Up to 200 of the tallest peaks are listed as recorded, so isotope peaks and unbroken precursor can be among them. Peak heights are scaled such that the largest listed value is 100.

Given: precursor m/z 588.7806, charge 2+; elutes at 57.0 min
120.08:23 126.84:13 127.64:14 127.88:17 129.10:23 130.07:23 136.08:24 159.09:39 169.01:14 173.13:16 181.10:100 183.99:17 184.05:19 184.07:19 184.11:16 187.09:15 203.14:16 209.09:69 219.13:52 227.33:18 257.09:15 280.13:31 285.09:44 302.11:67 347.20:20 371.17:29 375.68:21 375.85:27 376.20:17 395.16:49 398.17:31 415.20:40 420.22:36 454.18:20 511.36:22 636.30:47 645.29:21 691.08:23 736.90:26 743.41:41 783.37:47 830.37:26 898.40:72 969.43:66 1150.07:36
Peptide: WDIETGQQTV
Estimated confidence: almost certain
Theoretical neutral mass: 1175.5459 Da; Error: +0.7 ppm; Observed mass: 1175.547 Da; Stretches of unproven order: W1-D2, E4-T5, G6-Q7, T9-V10
Ion assignments:
159.09 → imm. W
219.13 → y2
302.11 → b2
347.20 → y3
415.20 → b3
645.29 → b5
830.37 → b7

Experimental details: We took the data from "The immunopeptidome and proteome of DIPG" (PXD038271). The biological material was derived from Homo sapiens. Cell pellets lysed in IGEPAL buffer; serial immunoaffinity capture (BB7.2 then W6/32); acid elution, 5 kDa filter, C18 desalting, iRT spike; nanoLC-MS/MS on Q Exactive Plus, DDA, HCD. Digestion: none; peptides measured without protease treatment.